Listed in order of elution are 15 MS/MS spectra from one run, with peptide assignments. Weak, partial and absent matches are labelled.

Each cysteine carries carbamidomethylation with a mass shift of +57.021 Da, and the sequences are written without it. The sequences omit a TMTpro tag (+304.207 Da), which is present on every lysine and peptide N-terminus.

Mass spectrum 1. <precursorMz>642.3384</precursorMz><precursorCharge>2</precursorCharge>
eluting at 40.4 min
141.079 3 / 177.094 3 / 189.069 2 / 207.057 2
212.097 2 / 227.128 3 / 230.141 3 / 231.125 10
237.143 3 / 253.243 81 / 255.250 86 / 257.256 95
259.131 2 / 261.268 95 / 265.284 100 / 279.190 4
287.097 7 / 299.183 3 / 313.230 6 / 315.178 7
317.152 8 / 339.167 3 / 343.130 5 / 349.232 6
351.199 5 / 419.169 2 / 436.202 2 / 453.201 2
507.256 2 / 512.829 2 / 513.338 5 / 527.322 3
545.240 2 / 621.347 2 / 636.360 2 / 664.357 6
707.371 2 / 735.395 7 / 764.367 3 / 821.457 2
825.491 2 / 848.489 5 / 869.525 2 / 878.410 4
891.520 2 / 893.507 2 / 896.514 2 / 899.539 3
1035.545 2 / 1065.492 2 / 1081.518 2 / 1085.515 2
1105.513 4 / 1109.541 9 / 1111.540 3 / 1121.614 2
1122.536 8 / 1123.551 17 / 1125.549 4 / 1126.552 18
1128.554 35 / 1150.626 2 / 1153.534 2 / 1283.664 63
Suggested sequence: TNGSALCTR
Estimated confidence: strong
Cleavages seen: 6 of 8
Neutral mass: 1282.662 Da
Peak labels:
- 436.20: y3
- 764.37: y7
- 878.41: y8
- 664.36: b4
- 735.40: b5
- 848.49: b6
- 1109.54: b8
- 419.17: y3-NH3
- 636.36: a4
- 1283.66: prec

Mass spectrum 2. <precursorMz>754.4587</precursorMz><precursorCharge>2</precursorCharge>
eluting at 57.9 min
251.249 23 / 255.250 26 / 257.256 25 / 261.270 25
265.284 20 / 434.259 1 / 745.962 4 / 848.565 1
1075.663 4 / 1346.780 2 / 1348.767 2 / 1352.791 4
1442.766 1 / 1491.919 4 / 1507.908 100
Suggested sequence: EPEQLRK
Estimated confidence: strong
Cleavages seen: 2 of 6
Neutral mass: 1506.903 Da
Peak labels:
- 848.57: y4
- 434.26: b1
- 1507.91: prec

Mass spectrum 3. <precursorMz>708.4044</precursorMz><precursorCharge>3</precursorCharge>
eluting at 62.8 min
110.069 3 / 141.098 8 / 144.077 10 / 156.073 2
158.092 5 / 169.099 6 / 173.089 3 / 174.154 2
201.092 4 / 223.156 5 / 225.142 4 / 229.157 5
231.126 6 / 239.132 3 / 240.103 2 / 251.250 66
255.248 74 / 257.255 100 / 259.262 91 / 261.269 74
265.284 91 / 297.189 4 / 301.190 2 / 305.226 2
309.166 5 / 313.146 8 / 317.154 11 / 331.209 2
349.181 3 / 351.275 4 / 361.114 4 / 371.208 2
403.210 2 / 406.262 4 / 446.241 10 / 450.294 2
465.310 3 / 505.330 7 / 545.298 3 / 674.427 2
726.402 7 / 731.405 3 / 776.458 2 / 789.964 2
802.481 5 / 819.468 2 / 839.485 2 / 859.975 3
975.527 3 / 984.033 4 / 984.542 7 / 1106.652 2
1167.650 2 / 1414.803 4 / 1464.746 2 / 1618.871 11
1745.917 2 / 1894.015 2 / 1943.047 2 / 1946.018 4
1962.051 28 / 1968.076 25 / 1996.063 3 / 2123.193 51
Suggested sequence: TVPAESQEKVPSSR
Estimated confidence: strong
Cleavages seen: 6 of 13
Neutral mass: 2122.191 Da
Peak labels:
- 349.18: y3
- 446.24: y4
- 545.30: y5
- 1106.65: y7
- 1618.87: y12
- 406.26: b1
- 505.33: b2
- 789.96: b9++
- 839.49: b10++
- 158.09: y1-NH3
- 2123.19: prec

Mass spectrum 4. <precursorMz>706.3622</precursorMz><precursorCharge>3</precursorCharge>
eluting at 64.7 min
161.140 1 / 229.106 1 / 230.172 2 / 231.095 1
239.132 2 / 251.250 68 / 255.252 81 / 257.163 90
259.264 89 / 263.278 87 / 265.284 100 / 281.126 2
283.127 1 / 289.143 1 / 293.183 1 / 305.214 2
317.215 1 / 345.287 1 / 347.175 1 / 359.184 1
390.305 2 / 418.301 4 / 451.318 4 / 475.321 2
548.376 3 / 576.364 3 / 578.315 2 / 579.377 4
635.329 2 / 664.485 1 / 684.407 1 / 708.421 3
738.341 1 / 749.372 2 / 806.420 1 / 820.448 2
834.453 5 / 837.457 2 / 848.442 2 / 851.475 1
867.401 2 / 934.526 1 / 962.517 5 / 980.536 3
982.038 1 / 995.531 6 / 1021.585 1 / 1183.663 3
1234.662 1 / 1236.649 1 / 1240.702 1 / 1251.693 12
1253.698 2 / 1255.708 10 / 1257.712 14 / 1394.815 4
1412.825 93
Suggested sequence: TGDCQAGSLQSCPK
Estimated confidence: strong
Cleavages seen: 6 of 13
Neutral mass: 2116.065 Da
Peak labels:
- 451.32: y1
- 548.38: y2
- 708.42: y3
- 1251.69: y9
- 578.32: b3
- 738.34: b4
- 1234.66: y9-NH3
- 305.21: intact tag

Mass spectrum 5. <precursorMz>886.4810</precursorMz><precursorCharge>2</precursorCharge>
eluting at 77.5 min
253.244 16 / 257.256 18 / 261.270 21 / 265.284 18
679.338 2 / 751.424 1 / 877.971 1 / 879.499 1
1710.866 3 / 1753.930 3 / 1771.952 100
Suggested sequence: VCDTLQGENK
Estimated confidence: strong
Cleavages seen: 3 of 9
Neutral mass: 1770.947 Da
Peak labels:
- 751.42: y4
- 879.50: y5
- 679.34: b3
- 877.97: prec-NH3++
- 1771.95: prec

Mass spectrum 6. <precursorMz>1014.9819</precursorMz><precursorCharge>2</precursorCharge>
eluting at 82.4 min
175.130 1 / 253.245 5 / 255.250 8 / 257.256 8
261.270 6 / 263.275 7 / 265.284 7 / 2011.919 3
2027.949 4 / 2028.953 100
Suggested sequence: NIQETCMSQTGWNR
Estimated confidence: weak
Neutral mass: 2027.949 Da
Peak labels:
- 2028.95: prec

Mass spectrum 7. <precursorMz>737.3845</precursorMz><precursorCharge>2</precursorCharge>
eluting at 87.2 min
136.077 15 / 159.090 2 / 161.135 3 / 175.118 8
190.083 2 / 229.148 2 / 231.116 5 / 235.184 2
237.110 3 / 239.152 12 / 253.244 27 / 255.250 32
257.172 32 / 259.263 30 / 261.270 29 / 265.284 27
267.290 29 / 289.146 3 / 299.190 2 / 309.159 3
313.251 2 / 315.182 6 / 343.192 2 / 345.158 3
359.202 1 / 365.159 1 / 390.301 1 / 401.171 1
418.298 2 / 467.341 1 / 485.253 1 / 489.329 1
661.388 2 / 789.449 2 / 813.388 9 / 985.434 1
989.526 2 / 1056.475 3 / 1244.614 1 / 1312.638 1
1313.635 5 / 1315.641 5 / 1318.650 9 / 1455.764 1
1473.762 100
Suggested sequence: LAGDQAEFYR
Estimated confidence: strong
Cleavages seen: 6 of 9
Neutral mass: 1472.754 Da
Peak labels:
- 175.12: y1
- 485.25: y3
- 813.39: y6
- 985.43: y8
- 1056.48: y9
- 418.30: b1
- 489.33: b2
- 661.39: b4
- 789.45: b5
- 989.53: b7
- 390.30: a1
- 1473.76: prec
- 136.08: imm. Y

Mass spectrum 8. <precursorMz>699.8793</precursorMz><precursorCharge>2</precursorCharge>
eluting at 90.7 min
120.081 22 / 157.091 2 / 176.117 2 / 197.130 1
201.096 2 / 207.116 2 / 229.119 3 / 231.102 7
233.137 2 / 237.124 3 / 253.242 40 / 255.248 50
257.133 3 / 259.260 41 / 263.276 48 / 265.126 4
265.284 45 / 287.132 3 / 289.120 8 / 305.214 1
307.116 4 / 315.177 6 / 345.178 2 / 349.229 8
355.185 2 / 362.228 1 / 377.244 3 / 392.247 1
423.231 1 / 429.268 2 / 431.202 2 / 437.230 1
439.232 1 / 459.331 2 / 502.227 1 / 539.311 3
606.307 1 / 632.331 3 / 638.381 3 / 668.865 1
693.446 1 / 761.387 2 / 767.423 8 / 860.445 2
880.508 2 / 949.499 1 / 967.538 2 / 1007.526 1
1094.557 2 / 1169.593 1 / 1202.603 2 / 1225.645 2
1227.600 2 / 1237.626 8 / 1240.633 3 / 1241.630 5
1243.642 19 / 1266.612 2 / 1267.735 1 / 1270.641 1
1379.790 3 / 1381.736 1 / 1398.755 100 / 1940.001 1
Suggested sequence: SFVELSGAER
Estimated confidence: strong
Cleavages seen: 6 of 9
Neutral mass: 1397.744 Da
Peak labels:
- 632.33: y6
- 761.39: y7
- 860.45: y8
- 1007.53: y9
- 392.25: b1
- 539.31: b2
- 638.38: b3
- 767.42: b4
- 880.51: b5
- 967.54: b6
- 287.13: y2-NH3
- 502.23: y5-NH3
- 1398.76: prec
- 120.08: imm. F
- 305.21: intact tag

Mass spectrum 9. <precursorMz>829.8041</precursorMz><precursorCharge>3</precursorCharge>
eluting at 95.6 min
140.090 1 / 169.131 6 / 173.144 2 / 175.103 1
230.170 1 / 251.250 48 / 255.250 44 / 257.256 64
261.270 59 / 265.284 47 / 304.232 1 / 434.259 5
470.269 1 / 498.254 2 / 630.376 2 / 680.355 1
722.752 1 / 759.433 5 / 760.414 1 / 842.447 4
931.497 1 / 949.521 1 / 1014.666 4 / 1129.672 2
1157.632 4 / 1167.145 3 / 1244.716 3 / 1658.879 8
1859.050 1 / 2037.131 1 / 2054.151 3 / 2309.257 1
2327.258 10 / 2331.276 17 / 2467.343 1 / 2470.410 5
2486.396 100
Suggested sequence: EPVETAVVNDDKMK
Estimated confidence: strong
Cleavages seen: 7 of 13
Neutral mass: 2486.390 Da
Peak labels:
- 1014.67: y3
- 1129.67: y4
- 1244.72: y5
- 2054.15: y13
- 434.26: b1
- 630.38: b3
- 759.43: b4
- 931.50: b6
- 2037.13: y13-NH3
- 842.45: b5-H2O

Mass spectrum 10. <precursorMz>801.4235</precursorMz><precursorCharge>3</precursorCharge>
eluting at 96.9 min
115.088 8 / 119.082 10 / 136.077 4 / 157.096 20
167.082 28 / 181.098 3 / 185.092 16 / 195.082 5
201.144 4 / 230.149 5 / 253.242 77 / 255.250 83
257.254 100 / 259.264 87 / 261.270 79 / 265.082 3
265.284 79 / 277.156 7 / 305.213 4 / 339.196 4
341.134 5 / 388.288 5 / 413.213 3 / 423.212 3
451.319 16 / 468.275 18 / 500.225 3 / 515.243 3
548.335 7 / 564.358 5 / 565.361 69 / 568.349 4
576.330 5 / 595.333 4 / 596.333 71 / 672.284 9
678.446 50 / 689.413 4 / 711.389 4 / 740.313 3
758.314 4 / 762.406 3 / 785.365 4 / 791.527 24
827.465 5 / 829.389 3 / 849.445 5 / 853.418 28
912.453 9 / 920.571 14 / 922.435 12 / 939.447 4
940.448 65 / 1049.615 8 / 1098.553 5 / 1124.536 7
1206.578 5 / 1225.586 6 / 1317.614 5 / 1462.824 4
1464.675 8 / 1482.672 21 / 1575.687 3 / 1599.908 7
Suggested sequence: YQPCSPSTQEELINK
Estimated confidence: very strong
Cleavages seen: 12 of 14
Neutral mass: 2401.249 Da
Peak labels:
- 451.32: y1
- 565.36: y2
- 678.45: y3
- 791.53: y4
- 920.57: y5
- 1049.62: y6
- 468.28: b1
- 596.33: b2
- 853.42: b4
- 940.45: b5
- 1124.54: b7
- 1225.59: b8
- 1482.67: b10
- 548.34: y2-NH3
- 922.44: b5-H2O
- 1464.68: b10-H2O
- 912.45: a5
- 672.28: internal PSTQEE
- 136.08: imm. Y
- 305.21: intact tag

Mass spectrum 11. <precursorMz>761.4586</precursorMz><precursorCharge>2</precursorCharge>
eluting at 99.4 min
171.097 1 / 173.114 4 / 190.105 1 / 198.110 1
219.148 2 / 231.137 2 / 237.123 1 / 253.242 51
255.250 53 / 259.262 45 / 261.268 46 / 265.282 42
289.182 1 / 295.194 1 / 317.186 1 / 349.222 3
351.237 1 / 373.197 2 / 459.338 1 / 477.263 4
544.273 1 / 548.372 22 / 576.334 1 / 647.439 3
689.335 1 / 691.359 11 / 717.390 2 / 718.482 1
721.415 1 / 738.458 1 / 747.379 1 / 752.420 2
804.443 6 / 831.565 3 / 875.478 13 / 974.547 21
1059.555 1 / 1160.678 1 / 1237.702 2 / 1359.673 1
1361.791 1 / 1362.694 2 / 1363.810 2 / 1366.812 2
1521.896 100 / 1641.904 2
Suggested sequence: GDVDLAVPK
Estimated confidence: very strong
Cleavages seen: 7 of 8
Neutral mass: 1520.903 Da
Peak labels:
- 548.37: y2
- 647.44: y3
- 718.48: y4
- 831.57: y5
- 1160.68: y8
- 477.26: b2
- 576.33: b3
- 691.36: b4
- 804.44: b5
- 875.48: b6
- 974.55: b7

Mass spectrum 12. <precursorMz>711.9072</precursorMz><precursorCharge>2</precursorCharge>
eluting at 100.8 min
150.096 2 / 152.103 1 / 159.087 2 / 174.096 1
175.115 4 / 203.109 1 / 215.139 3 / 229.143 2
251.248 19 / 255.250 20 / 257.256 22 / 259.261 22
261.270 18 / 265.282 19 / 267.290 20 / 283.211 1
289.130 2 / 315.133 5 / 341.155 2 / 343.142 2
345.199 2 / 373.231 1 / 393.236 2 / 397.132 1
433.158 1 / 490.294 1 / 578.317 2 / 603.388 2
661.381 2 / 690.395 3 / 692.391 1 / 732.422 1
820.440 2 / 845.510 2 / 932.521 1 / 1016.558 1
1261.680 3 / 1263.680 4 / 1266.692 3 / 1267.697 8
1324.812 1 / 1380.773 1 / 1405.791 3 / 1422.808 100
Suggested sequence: GSELELTLTR
Estimated confidence: strong
Cleavages seen: 4 of 9
Neutral mass: 1421.800 Da
Peak labels:
- 490.29: y4
- 603.39: y5
- 732.42: y6
- 845.51: y7
- 578.32: b3
- 820.44: b5
- 1016.56: b7-H2O
- 1422.81: prec

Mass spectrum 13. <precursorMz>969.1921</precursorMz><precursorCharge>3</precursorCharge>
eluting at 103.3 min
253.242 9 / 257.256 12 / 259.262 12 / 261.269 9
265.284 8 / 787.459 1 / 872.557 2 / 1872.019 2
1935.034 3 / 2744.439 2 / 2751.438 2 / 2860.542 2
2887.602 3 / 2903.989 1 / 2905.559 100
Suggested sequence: QLQEETPSDGVMTEALPPARK
Estimated confidence: weak
Neutral mass: 2904.554 Da
Peak labels:
- 872.56: y5
- 787.46: y12++
- 2905.56: prec

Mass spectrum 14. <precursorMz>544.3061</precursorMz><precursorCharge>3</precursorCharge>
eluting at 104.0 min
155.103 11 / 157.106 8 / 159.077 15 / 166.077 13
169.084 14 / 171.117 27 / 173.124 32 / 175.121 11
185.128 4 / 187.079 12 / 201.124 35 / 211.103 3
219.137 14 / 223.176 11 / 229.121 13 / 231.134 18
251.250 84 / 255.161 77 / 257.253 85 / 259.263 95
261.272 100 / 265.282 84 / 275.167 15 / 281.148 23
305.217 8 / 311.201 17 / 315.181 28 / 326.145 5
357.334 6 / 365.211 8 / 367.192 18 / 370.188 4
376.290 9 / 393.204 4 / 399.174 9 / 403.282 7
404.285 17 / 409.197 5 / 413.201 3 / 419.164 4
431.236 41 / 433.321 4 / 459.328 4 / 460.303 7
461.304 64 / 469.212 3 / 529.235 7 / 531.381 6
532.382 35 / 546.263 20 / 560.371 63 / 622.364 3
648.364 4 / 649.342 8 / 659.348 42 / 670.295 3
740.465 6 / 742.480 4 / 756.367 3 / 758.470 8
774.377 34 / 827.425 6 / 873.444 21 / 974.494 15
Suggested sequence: VGVPTVDLDAQGR
Estimated confidence: very strong
Cleavages seen: 10 of 12
Neutral mass: 1629.896 Da
Peak labels:
- 175.12: y1
- 431.24: y4
- 546.26: y5
- 659.35: y6
- 774.38: y7
- 873.44: y8
- 974.49: y9
- 404.29: b1
- 461.30: b2
- 560.37: b3
- 758.47: b5
- 529.24: y5-NH3
- 756.37: y7-H2O
- 740.47: b5-H2O
- 376.29: a1
- 532.38: a3
- 413.20: internal PTVD
- 305.22: intact tag

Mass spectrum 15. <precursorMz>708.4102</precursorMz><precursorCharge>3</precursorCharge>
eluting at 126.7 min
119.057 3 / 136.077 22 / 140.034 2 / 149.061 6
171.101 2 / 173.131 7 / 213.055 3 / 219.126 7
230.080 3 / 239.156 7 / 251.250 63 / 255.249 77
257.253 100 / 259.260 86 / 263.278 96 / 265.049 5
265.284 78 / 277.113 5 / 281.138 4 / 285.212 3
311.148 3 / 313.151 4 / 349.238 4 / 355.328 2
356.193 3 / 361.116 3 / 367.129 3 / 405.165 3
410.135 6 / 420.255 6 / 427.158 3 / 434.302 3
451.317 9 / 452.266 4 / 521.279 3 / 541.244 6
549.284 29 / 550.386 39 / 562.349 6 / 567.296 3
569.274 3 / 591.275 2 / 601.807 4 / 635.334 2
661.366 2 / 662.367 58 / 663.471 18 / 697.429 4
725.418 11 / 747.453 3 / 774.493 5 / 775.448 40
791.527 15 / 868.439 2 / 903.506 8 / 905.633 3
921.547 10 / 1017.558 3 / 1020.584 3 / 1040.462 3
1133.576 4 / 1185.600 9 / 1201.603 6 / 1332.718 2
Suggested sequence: DELLQNDSIQIVK
Estimated confidence: very strong
Cleavages seen: 9 of 12
Neutral mass: 2122.209 Da
Peak labels:
- 451.32: y1
- 550.39: y2
- 663.47: y3
- 791.53: y4
- 549.28: b2
- 662.37: b3
- 775.45: b4
- 903.51: b5
- 1017.56: b6
- 774.49: y4-NH3
- 1201.60: b8-H2O
- 747.45: a4
- 356.19: internal LQN

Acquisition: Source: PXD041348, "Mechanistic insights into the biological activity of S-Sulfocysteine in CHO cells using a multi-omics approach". Species sampled: Cricetulus griseus. Sample details: run type: fraction series; strain: CHO-K1 GS; material: cells; extract: tryptic peptides, high pH reversed-phase fraction; fraction: fraction 2. Proteins were proteolysed with trypsin. Acquisition instrument: timsTOF Pro.